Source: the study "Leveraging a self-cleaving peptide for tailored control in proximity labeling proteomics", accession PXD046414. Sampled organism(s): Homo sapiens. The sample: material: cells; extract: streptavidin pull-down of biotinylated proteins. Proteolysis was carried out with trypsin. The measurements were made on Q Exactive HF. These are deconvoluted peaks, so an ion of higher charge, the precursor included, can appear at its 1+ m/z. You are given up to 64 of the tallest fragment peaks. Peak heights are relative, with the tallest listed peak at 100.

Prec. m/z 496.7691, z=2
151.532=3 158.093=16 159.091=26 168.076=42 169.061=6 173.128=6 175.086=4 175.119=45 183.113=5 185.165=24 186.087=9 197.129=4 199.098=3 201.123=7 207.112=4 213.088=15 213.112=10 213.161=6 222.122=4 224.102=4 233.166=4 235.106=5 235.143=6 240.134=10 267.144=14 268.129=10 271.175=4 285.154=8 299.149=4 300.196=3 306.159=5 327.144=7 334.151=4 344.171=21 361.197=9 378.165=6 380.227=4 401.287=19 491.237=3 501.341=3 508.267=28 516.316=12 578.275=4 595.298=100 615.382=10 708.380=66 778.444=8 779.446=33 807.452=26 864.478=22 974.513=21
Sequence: QGVLSFWR
Assignment confidence: almost certain, 99%
Modified residues: none
Elemental formula: C47H69N13O11
Share of listed intensity explained: 72%
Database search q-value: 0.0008
Precursor neutral mass: 991.524 Da
Peptide ends: one end was not made by the enzyme
Stretches of unproven order: none
Labelled peaks: 595.298 y4, 708.380 y5, 175.119 y1, 168.076 b2-H2O, 508.267 y3, 159.091 immonium W, 807.452 y6, 185.165 VL-CO internal, 864.478 y7, 344.171 y2-NH3, 158.093 a2, 267.144 b3-H2O, 268.129 b3-NH3, 186.087 b2, 361.197 y2, 285.154 b3, 201.123 LS internal, 169.061 b2-NH3, 173.128 LS-CO internal, 213.161 VL internal, 183.113 LS-H2O internal, 235.106 SF internal, 578.275 y4-NH3, 207.112 SF-CO internal, 380.227 b4-H2O, 491.237 y3-NH3